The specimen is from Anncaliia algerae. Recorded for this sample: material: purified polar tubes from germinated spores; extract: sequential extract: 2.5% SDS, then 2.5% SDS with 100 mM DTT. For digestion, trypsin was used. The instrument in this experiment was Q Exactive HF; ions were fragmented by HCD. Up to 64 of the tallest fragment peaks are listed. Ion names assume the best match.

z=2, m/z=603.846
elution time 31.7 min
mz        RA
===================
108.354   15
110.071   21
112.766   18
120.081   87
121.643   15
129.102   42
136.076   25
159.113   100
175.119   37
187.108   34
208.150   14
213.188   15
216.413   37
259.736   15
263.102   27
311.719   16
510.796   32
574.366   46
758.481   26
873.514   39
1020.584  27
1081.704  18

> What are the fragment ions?
immonium F (120.081), a2 (159.113), y1 (175.119), b2 (187.108), internal-FD (263.102), y9++ (510.796), y5 (574.366), y7 (758.481), y8 (873.514), y9 (1020.584)

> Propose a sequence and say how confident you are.
SVFDALSALKR
Confidence: 0.99

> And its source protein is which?
T-complex protein 1, alpha subunit (H312_01621, A0A059F1W6), residues 394 to 404.

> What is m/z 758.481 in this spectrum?
For m/z 758.481, the assignment is y7: the last 7 residues (ALSALKR), charge 1+.

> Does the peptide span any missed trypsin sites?
1 missed: after K10.

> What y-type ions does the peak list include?
y1, y5, y7, y8 and y9.